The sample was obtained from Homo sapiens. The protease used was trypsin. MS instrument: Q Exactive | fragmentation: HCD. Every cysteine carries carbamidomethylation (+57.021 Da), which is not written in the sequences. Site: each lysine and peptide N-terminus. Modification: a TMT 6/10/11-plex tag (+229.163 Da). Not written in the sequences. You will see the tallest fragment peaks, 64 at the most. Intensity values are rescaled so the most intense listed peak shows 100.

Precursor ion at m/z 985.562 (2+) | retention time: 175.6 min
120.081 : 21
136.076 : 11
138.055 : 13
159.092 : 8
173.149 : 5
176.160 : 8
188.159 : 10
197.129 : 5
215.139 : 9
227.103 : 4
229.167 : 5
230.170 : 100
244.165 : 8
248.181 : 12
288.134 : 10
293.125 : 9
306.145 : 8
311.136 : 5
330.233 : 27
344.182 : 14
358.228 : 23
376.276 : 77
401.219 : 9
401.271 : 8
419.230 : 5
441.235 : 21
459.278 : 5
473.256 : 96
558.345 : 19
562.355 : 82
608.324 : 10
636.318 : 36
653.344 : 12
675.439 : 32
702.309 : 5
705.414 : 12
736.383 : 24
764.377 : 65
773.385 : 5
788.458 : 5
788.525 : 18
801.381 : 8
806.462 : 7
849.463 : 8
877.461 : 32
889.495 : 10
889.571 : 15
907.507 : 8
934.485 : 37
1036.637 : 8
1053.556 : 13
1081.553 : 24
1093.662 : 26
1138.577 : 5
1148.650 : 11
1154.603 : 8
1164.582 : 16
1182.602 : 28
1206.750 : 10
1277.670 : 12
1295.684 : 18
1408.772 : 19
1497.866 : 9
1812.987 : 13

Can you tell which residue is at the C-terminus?
It is lysine (K).

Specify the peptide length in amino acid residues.
12 residues.

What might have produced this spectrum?
QDYQLGFTLIWK (secure)

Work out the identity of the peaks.
120.08: imm(F), 136.08: imm(Y), 159.09: imm(W), 197.13: internal TL-H2O, 215.14: internal TL, 230.17: intact tag, 288.13: internal GFT-H2O, 306.15: internal GFT, 330.23: a1, 358.23: b1, 376.28: y1, 419.23: internal LGFT, 473.26: b2, 562.36: y2, 608.32: a3, 636.32: b3, 675.44: y3, 736.38: a4, 764.38: b4, 788.53: y4, 849.46: a5, 877.46: b5, 889.57: y5, 934.49: b6, 1036.64: y6, 1053.56: a7, 1081.55: b7, 1093.66: y7, 1154.60: a8, 1164.58: b8-H2O, 1182.60: b8, 1206.75: y8, 1277.67: b9-H2O, 1295.68: b9, 1408.77: b10, 1497.87: y10

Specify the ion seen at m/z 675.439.
m/z 675.439 corresponds to y3, i.e. the last 3 residues (IWK), charge 1+.